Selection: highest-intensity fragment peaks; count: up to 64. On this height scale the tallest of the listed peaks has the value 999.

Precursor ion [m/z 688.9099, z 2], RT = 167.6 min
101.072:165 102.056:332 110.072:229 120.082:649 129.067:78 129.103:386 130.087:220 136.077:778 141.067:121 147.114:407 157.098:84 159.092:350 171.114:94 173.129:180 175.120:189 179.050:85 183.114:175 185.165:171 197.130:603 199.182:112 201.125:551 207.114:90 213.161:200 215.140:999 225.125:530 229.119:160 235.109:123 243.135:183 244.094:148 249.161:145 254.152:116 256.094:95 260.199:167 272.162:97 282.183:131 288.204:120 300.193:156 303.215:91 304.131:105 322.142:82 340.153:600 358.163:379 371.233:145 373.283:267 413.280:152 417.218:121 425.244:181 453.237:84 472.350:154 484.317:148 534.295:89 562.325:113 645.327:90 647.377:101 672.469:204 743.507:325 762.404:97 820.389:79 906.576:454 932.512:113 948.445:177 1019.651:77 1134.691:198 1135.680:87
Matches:
1. ELDIYASLVLIK, 99%
Modifications: none | Molecular formula: C65H109N13O19 | Intensity explained: 66% | Bonds covered: 9 of 11 | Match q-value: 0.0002
Annotated peaks:
101.072 165 ?
102.056 332 a1
110.072 229 ?
120.082 649 ?
129.067 78 ?
129.103 386 y1-H2O
130.087 220 y1-NH3
136.077 778 Imm-Y
141.067 121 ?
147.114 407 y1
157.098 84 ?
159.092 350 ?
171.114 94 ?
173.129 180 SL-CO internal
175.120 189 ?
179.050 85 ?
183.114 175 SL-H2O internal
185.165 171 LV-CO internal
197.130 603 ?
199.182 112 ?
201.125 551 SL internal
207.114 90 YA-CO internal
213.161 200 LV internal
215.140 999 a2
225.125 530 b2-H2O
229.119 160 LD internal
235.109 123 YA internal
243.135 183 b2
244.094 148 ?
249.161 145 ?
254.152 116 ASL-H2O internal
256.094 95 ?
260.199 167 y2
272.162 97 ASL internal
282.183 131 SLV-H2O internal
288.204 120 ?
300.193 156 SLV internal
303.215 91 ?
304.131 105 YAS-H2O internal
322.142 82 YAS internal
340.153 600 b3-H2O
358.163 379 b3
371.233 145 ASLV internal
373.283 267 y3
413.280 152 SLVL internal
417.218 121 ?
425.244 181 ?
453.237 84 b4-H2O
472.350 154 y4
484.317 148 ?
534.295 89 ?
562.325 113 ?
645.327 90 ?
647.377 101 ?
672.469 204 y6
743.507 325 y7
762.404 97 ?
820.389 79 ?
906.576 454 y8
932.512 113 ?
948.445 177 ?
1019.651 77 y9
1134.691 198 y10
1135.680 87 ?

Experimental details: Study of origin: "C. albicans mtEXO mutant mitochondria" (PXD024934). Species: Candida albicans. Conditions of this sample: material: isolated mitochondria; extract: FASP trypsin digest. The protease here was trypsin. MS/MS on LTQ Orbitrap Elite, fragmentation by HCD.